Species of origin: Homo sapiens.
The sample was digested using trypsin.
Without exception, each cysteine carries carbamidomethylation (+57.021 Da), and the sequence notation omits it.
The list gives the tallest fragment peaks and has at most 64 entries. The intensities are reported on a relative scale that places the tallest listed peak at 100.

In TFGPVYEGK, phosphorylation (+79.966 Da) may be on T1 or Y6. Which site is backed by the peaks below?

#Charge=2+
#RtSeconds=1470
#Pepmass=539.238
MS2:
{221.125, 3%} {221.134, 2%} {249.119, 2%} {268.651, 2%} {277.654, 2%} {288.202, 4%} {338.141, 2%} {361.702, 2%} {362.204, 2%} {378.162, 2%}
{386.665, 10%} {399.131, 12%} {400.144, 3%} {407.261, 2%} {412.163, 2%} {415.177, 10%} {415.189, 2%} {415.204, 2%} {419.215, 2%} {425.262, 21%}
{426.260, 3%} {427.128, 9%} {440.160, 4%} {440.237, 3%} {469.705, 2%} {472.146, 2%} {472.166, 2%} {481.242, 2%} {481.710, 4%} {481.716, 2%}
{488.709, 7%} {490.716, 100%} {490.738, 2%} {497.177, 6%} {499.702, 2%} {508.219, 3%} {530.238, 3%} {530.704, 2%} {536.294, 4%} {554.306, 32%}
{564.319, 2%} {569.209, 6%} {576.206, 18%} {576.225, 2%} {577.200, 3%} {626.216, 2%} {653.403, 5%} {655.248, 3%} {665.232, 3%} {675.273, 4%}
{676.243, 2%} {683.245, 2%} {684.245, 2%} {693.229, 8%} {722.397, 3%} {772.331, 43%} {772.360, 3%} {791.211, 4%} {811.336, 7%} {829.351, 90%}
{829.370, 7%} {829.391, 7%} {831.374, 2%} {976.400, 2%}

The site is Y6, that is, TFGPVY[Phospho]EGK. Ion(s) y4 at 576.206, y6 at 772.331 and y7 at 829.351: match for Y6, no match for T1.

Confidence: 99%
Peak annotations: 576.206 = y4; 675.273 = y5; 338.141 = y5(2+); 772.331 = y6; 386.665 = y6(2+); 829.351 = y7; 415.177 = y7(2+); 976.400 = y8; 488.709 = y8(2+); 249.119 = b2; 811.336 = y7-H2O; 221.125 = a2; 530.238 = precursor-H2O(2+); 440.160 = internal-PVY[Phospho]; 472.146 = internal-VY[Phospho]E; 497.177 = internal-GPVY[Phospho]; 626.216 = internal-PVY[Phospho]EG